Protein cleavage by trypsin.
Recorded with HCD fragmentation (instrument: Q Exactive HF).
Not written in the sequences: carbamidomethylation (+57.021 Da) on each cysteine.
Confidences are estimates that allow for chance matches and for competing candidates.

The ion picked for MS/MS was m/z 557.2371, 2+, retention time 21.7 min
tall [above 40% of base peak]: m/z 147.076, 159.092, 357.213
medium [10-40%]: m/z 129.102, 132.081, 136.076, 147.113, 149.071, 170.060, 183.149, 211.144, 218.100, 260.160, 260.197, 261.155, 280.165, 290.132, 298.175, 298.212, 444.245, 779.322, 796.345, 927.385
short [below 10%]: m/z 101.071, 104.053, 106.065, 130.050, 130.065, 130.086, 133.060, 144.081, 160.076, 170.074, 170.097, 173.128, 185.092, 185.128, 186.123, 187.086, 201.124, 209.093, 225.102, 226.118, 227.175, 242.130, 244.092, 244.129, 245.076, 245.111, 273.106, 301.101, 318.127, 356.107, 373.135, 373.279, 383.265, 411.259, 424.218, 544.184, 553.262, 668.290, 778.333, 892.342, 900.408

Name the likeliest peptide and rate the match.
- WMQDEYNK - 99%

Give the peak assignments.
147.113: y1
261.155: y2
424.218: y3
553.262: y4
668.290: y5
796.345: y6
927.385: y7
318.127: b2
129.102: y1-H2O
130.086: y1-NH3
244.129: y2-NH3
778.333: y6-H2O
779.322: y6-NH3
544.184: b4-NH3
290.132: a2
373.135: internal QDE
101.071: immonium Q
104.053: immonium M
136.076: immonium Y
159.092: immonium W

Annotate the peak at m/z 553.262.
The peak at m/z 553.262 comes from y4, that is, the last 4 residues (EYNK), charge 1+.

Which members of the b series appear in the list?
b2.

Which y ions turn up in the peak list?
y1, y2, y3, y4, y5, y6 and y7.